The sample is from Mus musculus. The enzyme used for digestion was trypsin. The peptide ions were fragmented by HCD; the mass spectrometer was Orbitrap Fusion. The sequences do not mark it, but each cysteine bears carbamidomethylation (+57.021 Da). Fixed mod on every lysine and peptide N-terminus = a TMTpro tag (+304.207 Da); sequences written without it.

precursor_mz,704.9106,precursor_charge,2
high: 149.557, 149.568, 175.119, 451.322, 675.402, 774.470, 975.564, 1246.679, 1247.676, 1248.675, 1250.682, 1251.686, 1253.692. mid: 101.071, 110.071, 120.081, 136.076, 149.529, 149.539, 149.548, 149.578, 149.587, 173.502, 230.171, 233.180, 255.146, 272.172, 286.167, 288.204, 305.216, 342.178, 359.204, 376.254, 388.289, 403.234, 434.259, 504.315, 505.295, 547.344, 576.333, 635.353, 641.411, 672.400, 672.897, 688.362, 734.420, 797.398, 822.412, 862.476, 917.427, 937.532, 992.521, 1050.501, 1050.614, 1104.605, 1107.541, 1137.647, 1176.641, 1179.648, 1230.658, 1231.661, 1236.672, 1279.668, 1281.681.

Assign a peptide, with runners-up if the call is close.
ELQVYISPR
Reliability: almost certain, 99%

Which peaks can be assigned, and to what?
101.071	imm(Q)
136.076	imm(Y)
175.119	y_1
255.146	y_2-NH3
272.172	y_2
305.216	tag ion
342.178	y_3-NH3
359.204	y_3
434.259	b_1
547.344	b_2
635.353	y_5
675.402	b_3
734.420	y_6
774.470	b_4
862.476	y_7
937.532	b_5
975.564	y_8
1050.614	b_6
1137.647	b_7